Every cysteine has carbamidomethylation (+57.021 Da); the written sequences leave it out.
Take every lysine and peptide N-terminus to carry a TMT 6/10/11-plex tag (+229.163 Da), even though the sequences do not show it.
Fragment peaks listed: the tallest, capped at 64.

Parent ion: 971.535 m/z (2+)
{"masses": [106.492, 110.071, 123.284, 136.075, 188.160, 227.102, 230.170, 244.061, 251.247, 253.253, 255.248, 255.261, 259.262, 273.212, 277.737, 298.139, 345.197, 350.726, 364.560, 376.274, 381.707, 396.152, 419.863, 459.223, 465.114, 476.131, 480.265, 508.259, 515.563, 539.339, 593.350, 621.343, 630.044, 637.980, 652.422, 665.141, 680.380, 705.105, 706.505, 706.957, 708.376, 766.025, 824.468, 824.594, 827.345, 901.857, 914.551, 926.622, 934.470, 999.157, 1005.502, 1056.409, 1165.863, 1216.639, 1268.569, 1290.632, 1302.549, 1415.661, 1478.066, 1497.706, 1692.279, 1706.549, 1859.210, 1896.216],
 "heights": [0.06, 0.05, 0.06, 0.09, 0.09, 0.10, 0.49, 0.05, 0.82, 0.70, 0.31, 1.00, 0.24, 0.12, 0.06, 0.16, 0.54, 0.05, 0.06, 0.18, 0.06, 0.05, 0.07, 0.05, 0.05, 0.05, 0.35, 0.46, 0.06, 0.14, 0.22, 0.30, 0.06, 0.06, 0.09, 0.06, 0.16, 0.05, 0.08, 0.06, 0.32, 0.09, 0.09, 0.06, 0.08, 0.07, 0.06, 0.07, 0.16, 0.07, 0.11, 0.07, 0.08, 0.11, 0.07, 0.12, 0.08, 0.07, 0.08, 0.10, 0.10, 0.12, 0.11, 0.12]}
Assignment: DYLSPEALGDLYK (99%)
Share of listed intensity explained: 39%
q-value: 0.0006
From protein: Enolase (MGAL_10B057605, A0A8B6DQL6)
Residues: 229-241
Neutral mass: 1941.055 Da
Residues whose order the peaks leave open: P5-E6, G9-D10
Identified fragments: 376.274 y1, 539.339 y2, 652.422 y3, 824.468 y5, 345.197 b1, 508.259 b2, 621.343 b3, 708.376 b4, 934.470 b6, 1005.502 b7, 1290.632 b10, 480.265 a2, 593.350 a3, 680.380 a4, 298.139 int PEA, 136.075 immonium Y, 230.170 cleaved tag

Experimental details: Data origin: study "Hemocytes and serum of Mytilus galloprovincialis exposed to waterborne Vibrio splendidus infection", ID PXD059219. Organism(s): Mytilus galloprovincialis. Hemolymph pools centrifuged into hemocytes and serum; urea/thiourea/CHAPS lysis, acetone precipitation, TCEP/IAA, trypsin digestion; TMT-10plex labelling (5 control, 5 infected), high-pH reversed-phase fractionation into 8 fractions; nanoLC-MS/MS on LTQ-Orbitrap Elite. Sample details: run type: fraction series; material: hemocytes; tmt mix: 5 control and 5 Vibrio splendidus infected pools; fraction: high pH fraction 5. The digesting enzyme was trypsin. The peptides were measured on LTQ Orbitrap Elite.